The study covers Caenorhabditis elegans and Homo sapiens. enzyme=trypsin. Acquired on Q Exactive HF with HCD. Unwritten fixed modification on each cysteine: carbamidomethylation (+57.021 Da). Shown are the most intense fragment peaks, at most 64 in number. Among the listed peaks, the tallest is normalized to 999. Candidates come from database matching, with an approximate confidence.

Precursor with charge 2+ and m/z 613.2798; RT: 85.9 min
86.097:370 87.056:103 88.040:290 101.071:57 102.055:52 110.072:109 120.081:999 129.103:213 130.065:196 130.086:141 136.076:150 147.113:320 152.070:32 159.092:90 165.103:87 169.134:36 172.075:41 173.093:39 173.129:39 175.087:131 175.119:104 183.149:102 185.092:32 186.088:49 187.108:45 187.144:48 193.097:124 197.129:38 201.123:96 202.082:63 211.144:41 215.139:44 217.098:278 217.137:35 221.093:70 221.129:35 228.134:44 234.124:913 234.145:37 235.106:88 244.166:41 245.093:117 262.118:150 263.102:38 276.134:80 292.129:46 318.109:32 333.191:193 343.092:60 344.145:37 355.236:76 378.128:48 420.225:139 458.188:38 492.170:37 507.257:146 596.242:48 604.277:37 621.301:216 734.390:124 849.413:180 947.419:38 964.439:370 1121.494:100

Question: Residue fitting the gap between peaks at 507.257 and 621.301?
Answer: The difference is 114.044, which corresponds to asparagine (N), residue mass 114.043.

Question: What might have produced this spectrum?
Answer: NFDDINSSWK
ID confidence: secure

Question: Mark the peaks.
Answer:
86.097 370 imm(L/I)
87.056 103 a(1)
88.040 290 imm(D)
101.071 57 unknown
102.055 52 unknown
110.072 109 unknown
120.081 999 imm(F)
129.103 213 y(1)-H2O
130.065 196 unknown
130.086 141 y(1)-NH3
136.076 150 unknown
147.113 320 y(1)
152.070 32 unknown
159.092 90 imm(W)
165.103 87 unknown
169.134 36 unknown
172.075 41 unknown
173.093 39 unknown
173.129 39 unknown
175.087 131 unknown
175.119 104 unknown
183.149 102 unknown
185.092 32 unknown
186.088 49 unknown
187.108 45 unknown
187.144 48 unknown
193.097 124 unknown
197.129 38 unknown
201.123 96 unknown
202.082 63 int. NS
211.144 41 unknown
215.139 44 unknown
217.098 278 unknown
217.137 35 unknown
221.093 70 unknown
221.129 35 unknown
228.134 44 int. IN
234.124 913 a(2)
234.145 37 unknown
235.106 88 int. FD-CO
244.166 41 unknown
245.093 117 b(2)-NH3
262.118 150 b(2)
263.102 38 int. FD
276.134 80 unknown
292.129 46 unknown
318.109 32 unknown
333.191 193 y(2)
343.092 60 unknown
344.145 37 int. DDI
355.236 76 unknown
378.128 48 int. FDD
420.225 139 y(3)
458.188 38 int. DDIN
492.170 37 b(4)
507.257 146 y(4)
596.242 48 unknown
604.277 37 precursor-H2O++
621.301 216 y(5)
734.390 124 y(6)
849.413 180 y(7)
947.419 38 y(8)-NH3
964.439 370 y(8)
1121.494 100 unknown